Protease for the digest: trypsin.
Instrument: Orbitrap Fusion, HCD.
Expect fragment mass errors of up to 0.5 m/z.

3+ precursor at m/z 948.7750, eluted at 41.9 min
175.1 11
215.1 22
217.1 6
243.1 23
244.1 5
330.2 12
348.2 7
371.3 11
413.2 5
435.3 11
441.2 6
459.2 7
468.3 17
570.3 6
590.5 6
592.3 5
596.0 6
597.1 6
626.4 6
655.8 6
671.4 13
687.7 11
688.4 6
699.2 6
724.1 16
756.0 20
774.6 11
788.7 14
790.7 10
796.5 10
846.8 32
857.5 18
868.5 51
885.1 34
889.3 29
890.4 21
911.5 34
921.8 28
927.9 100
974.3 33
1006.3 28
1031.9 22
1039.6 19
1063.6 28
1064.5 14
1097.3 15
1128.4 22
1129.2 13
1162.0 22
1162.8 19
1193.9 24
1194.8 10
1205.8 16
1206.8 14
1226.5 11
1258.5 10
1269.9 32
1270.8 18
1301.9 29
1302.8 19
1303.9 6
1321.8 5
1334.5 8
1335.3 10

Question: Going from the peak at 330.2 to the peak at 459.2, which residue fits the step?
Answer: The residue mass of glutamate (E) is 129.0, which matches the gap of 129.0.

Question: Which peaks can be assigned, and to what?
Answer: y21^3+ = 868.5, y22^3+ = 911.5, y14^2+ = 889.3, y21^2+ = 1301.9, y16^2+ or b17^2+ = 1006.3, y17^2+ = 1063.6, y19^2+ = 1193.9, b2 = 243.1, y18^2+ = 1128.4, a2 = 215.1, y12^2+ = 756.0, b20^2+ = 1205.8, y16^3+ or b17^3+ = 671.4, b3 = 330.2, y11^2+ = 687.7, y1 = 175.1, y3 = 435.3, y20^2+ = 1258.5, b11 = 1334.5, b4 = 459.2, b4-18 = 441.2, b5 = 590.5

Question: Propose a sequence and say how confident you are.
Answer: LESEMEDAYHEHQANLLRQDLM[Oxidation]R - 99%